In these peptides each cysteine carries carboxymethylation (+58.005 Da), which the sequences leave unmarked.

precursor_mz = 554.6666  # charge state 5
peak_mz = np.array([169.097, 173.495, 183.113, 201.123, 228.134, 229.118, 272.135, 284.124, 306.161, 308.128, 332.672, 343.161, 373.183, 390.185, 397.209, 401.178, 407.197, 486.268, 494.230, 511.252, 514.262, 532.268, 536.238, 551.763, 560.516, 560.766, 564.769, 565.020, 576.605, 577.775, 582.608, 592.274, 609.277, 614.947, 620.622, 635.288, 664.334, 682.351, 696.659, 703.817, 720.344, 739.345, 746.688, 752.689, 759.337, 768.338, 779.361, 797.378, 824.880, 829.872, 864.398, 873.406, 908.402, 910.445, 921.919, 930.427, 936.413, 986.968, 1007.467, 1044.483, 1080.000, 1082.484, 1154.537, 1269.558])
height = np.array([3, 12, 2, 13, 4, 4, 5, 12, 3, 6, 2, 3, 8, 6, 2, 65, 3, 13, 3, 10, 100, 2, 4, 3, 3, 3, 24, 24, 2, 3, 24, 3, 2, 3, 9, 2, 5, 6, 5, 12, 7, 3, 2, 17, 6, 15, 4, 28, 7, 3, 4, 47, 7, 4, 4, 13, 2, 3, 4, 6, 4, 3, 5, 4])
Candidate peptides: {"RDELPADLNPLEHDFVEDKEVCK": 0.99}
Mods: only the fixed ones
Formula: C119H185N31O43S
Monoisotopic mass: 2768.2963 Da
Cleavages seen: 20 of 22
Order not fixed by the main ion series: R1-D2, C22-K23
Fragment assignments: 169.097 is PA internal | 201.123 is DL-CO internal | 228.134 is LN internal | 229.118 is DL internal | 272.135 is b2 | 284.124 is PAD internal | 306.161 is b5^2+ | 308.128 is y2 | 332.672 is y5^2+ | 343.161 is DLN internal | 373.183 is a3 | 390.185 is y6^2+ | 397.209 is LPAD internal | 401.178 is b3 | 407.197 is y3 | 486.268 is a4 | 511.252 is PADLN internal | 514.262 is b4 | 536.238 is y4 | 577.775 is y9^2+ | 582.608 is y14^3+ | 592.274 is PLEHD internal | 620.622 is y15^3+ | 635.288 is y10^2+ | 664.334 is y5 | 682.351 is b6 | 696.659 is y17^3+ | 703.817 is y11^2+ | 720.344 is y18^3+ | 739.345 is PLEHDF internal | 752.689 is y19^3+ | 759.337 is y12-H2O^2+ | 768.338 is y12^2+ | 779.361 is y6 | 797.378 is b7 | 824.880 is y13^2+ | 864.398 is y14-H2O^2+ | 873.406 is y14^2+ | 908.402 is y7 | 921.919 is y15-NH3^2+ | 930.427 is y15^2+ | 986.968 is y16^2+ | 1007.467 is y8 | 1044.483 is y17^2+ | 1080.000 is y18^2+ | 1154.537 is y9 | 1269.558 is y10

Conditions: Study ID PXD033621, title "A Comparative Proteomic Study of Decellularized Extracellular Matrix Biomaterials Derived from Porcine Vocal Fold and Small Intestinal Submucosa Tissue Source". Source species: Sus scrofa. Conditions of this sample: material: small intestinal submucosa; treatment: decellularized (commercial). Proteolytic enzyme: trypsin. The data come from Orbitrap Fusion.